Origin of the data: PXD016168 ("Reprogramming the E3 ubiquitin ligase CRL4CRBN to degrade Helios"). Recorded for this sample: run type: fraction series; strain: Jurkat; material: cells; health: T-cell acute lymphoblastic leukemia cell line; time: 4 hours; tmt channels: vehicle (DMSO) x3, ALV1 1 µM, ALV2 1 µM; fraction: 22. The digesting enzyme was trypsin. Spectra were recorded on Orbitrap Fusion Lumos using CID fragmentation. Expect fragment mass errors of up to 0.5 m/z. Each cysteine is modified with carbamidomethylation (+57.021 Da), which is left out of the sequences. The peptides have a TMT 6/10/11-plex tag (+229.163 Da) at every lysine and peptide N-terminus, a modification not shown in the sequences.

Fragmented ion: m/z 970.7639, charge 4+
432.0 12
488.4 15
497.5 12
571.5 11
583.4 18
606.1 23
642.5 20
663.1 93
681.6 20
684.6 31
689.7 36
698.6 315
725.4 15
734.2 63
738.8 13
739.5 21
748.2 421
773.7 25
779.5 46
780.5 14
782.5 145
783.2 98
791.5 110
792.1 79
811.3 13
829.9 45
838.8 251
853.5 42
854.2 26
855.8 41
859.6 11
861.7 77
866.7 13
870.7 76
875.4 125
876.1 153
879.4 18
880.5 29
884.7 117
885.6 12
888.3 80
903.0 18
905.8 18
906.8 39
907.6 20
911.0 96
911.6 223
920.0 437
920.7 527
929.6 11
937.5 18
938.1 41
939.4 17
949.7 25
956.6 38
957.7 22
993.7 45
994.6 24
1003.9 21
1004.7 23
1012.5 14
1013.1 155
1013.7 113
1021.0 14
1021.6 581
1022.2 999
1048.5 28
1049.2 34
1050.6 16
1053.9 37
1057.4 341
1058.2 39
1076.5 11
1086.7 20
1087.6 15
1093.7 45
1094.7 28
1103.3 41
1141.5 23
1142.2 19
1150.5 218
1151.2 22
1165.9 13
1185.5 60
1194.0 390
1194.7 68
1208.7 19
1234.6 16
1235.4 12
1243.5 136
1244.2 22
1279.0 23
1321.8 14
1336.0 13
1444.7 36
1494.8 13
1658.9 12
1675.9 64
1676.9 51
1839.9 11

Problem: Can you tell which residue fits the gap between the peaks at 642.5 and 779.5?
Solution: The residue mass of histidine (H) is 137.1, which matches the gap of 137.0.

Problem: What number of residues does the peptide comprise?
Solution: Residues: 33.

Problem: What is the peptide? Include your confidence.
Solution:
- INNAHTIGCNAVSWAPAVVPGSLIDHPSGQKPN - 99%

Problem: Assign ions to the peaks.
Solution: 642.5 [b4] | 663.1 [b10²⁺] | 698.6 [b11²⁺] | 748.2 [b12²⁺] | 779.5 [b5] | 780.5 [b5 M+1] | 782.5 [b13-H2O²⁺] | 791.5 [b13²⁺] | 838.8 [y14²⁺] | 875.4 [b14-H2O²⁺] | 880.5 [b6] | 884.7 [b14²⁺] | 888.3 [y15²⁺] | 911.0 [b15-H2O²⁺] | 920.0 [b15²⁺] | 956.6 [y7] | 957.7 [y7 M+1] | 993.7 [b7] | 994.6 [b7 M+1] | 1003.9 [b17²⁺] | 1021.6 [y18²⁺] | 1053.9 [b18²⁺] | 1057.4 [y19²⁺] | 1093.7 [y8] | 1094.7 [y8 M+1] | 1103.3 [b19²⁺] | 1150.5 [y20²⁺] | 1194.0 [y21²⁺] | 1243.5 [y22²⁺] | 1279.0 [y23²⁺] | 1675.9 [y14] | 1676.9 [y14 M+1]

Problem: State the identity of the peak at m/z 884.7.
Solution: m/z 884.7 represents b14²⁺, namely the first 14 residues (INNAHTIGCNAVSW), charge 2+.